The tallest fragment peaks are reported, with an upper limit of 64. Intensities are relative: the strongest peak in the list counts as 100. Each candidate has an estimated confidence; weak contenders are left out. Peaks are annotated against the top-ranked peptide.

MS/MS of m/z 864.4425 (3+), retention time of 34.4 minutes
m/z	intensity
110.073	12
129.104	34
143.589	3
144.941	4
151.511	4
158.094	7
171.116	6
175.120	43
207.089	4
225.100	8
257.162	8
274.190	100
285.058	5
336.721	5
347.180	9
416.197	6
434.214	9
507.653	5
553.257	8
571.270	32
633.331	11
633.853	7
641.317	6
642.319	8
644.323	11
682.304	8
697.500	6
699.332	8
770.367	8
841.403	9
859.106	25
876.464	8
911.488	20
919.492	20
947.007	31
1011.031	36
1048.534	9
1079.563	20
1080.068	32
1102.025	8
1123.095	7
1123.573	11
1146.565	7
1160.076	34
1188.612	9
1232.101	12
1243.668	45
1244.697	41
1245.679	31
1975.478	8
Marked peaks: y1+ at 175.120; y2+ at 274.190; y9+ at 919.492; y10+ at 1048.534; y17++ at 911.488; y18++ at 947.007; y19++ at 1011.031; y20++ at 1079.563; y21++ at 1123.095; y22++ at 1188.612; y23++ at 1232.101; b3+ at 347.180; b4+ at 434.214; b5+ at 571.270; b6+ at 699.332; b7+ at 770.367; b8+ at 841.403; y1-NH3+ at 158.094; y2-NH3+ at 257.162; b4-H2O+ at 416.197; b5-H2O+ at 553.257; b6-NH3+ at 682.304; int(LG) at 171.116; int(SH-H2O) at 207.089; int(SH) at 225.100; immonium H at 110.073; y20++ iso1 at 1080.068
Ranking:
1. KSMSHQAAIASQRFEGTTSLGEVR, 0.99
Share of listed intensity explained: 59%
Cleavages seen: 12 of 23
Precursor neutral mass: 2590.306 Da
Order taken from the database: I9-F14, G16-E22

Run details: Organism of origin: Homo sapiens. Digestion was done with trypsin. The spectra were recorded with HCD fragmentation.